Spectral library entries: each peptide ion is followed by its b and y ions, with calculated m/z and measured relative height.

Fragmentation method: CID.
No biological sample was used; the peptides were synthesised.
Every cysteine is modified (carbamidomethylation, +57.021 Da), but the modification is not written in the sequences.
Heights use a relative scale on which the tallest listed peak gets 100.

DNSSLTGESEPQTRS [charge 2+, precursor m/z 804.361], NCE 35
262.151	2	y2
363.199	5	y3
491.257	2	y4
517.225	3	b5
588.310	100	y5
618.273	6	b6
646.310	2	y12^2+
689.826	7	y13^2+
717.353	22	y6
746.847	4	y14^2+
751.840	29	b14^2+
891.369	7	b9
933.427	7	y8
990.449	30	y9
1020.412	27	b10
1091.496	29	y10
1204.580	7	y11
1245.523	3	b12
1291.612	3	y12
1346.571	3	b13

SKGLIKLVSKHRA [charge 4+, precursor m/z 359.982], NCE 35
171.108	5	y4^3+
192.111	42	y3^2+
216.134	11	b2
246.156	7	y2
247.506	3	b7^3+
256.159	2	y4^2+
270.836	10	y7^3+
273.156	4	b3
280.529	2	b8^3+
299.675	9	y5^2+
309.539	2	b9^3+
313.535	13	y8^3+
314.213	9	b6^2+
349.209	12	y6^2+
351.229	46	y9^3+
352.238	17	b10^3+
370.755	5	b7^2+
383.215	46	y3
386.240	7	b4
388.924	2	y10^3+
397.924	6	b11^3+
405.751	46	y7^2+
407.931	100	y11^3+
420.289	5	b8^2+
449.958	7	b12^3+
450.630	13	y12^3+
463.805	8	b9^2+
469.798	33	y8^2+
499.324	13	b5
511.310	3	y4
526.340	12	y9^2+
527.853	20	b10^2+
598.342	4	y5
611.393	2	y11^2+
627.419	2	b6
697.410	1	y6
839.571	3	b8

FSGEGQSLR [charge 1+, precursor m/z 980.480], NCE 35
288.203	2	y2
375.235	3	y3
421.172	2	b4
478.193	2	b5
503.294	2	y4
560.315	100	y5
606.252	6	b6
689.358	3	y6
693.284	2	b7
746.379	12	y7
806.368	4	b8
833.411	5	y8

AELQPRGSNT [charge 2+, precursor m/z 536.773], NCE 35
201.087	16	b2
314.171	23	b3
378.162	3	y4
436.733	39	y8^2+
442.230	31	b4
477.244	16	b9^2+
501.254	2	y9^2+
631.316	100	y6
695.383	2	b6
759.374	23	y7
839.437	2	b8
872.458	12	y8

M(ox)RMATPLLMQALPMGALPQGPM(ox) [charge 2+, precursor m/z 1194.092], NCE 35
545.239	51	y5
607.269	4	b5
658.323	8	y6
786.381	4	y8
817.406	2	b7
865.435	1	b16^2+
921.977	2	b17^2+
930.490	6	b8
1014.475	98	y10
1034.532	4	b19^2+
1061.530	10	b9
1063.043	8	b20^2+
1111.569	3	b21^2+
1120.575	2	y21^2+
1127.559	16	y11
1260.626	13	b11
1326.654	6	y13
1373.710	100	b12
1457.695	6	y14
1470.763	1	b13
1570.779	3	y15
1601.803	5	b14
1658.825	1	b15
1729.862	8	b16
1780.916	9	y17
1842.946	52	b17

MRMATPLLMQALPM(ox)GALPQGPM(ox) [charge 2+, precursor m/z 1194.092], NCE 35
545.239	100	y5
591.274	8	b5
658.323	13	y6
786.381	5	y8
801.411	5	b7
914.495	16	b8
921.977	3	b17^2+
1030.470	71	y10
1034.532	17	b19^2+
1045.536	10	b9
1063.043	14	b20^2+
1111.569	8	b21^2+
1128.572	10	y21^2+
1143.554	11	y11
1173.594	5	b10
1244.631	13	b11
1342.649	5	y13
1357.715	68	b12
1473.690	5	y14
1586.774	2	y15
1601.803	8	b14
1658.825	2	b15
1729.862	14	b16
1796.911	10	y17
1842.946	94	b17

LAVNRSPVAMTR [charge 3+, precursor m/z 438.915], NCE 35
185.128	12	b2
239.626	2	y4^2+
276.167	1	y2
284.197	2	b3
321.190	2	b6^2+
337.686	5	y6^2+
369.716	6	b7^2+
407.207	6	y3
419.251	8	b8^2+
454.769	3	b9^2+
459.253	1	y8^2+
478.244	16	y4
516.274	11	y9^2+
520.289	1	b10^2+
565.809	100	y10^2+
577.313	2	y5
601.327	24	y11^2+
641.373	2	b6
674.365	3	y6
738.426	1	b7

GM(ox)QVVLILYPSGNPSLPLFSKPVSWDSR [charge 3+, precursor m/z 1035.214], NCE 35
432.191	2	b4
531.260	4	b5
644.344	5	b6
650.289	2	y5
709.875	3	y12^2+
757.428	15	b7
766.417	1	y13^2+
809.933	1	y14^2+
846.410	11	y7
858.459	9	y15^2+
870.512	25	b8
915.481	2	y16^2+
943.992	3	y17^2+
974.505	3	y8
987.508	6	y18^2+
1061.537	4	y9
1117.566	100	y20^2+
1174.108	61	y21^2+
1208.606	2	y10
1217.660	2	b11
1227.677	1	b23^2+
1230.650	33	y22^2+
1287.192	30	y23^2+
1321.690	2	y11
1336.726	20	y24^2+
1388.724	2	b13
1418.743	17	y12
1421.746	2	b26^2+
1450.289	2	y26^2+
1715.911	1	y15

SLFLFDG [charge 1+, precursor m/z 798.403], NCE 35
338.135	5	y3
348.192	36	b3
451.219	15	y4
461.276	53	b4
598.287	29	y5
608.344	91	b5
723.371	100	b6

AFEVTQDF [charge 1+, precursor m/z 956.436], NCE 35
348.155	7	b3
409.172	4	y3
447.224	15	b4
510.219	21	y4
548.271	19	b5
609.288	12	y5
676.330	38	b6
738.330	14	y6
791.357	100	b7
885.399	4	y7

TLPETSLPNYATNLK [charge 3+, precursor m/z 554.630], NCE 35
187.624	9	y3^2+
215.139	10	b2
441.234	1	b4
460.745	18	y8^2+
475.287	2	y4
517.287	5	y9^2+
542.282	6	b5
546.325	5	y5
611.327	3	y11^2+
629.314	2	b6
709.388	3	y6
724.375	100	y13^2+
742.398	8	b7
920.484	2	y8

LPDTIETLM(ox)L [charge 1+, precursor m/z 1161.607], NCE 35
326.171	3	b3
392.221	7	y3
427.219	17	b4
493.269	7	y4
540.303	23	b5
622.312	9	y5
669.345	51	b6
735.396	8	y6
770.393	66	b7
836.443	8	y7
883.477	100	b8
951.470	1	y8
1030.513	72	b9
1048.523	14	y9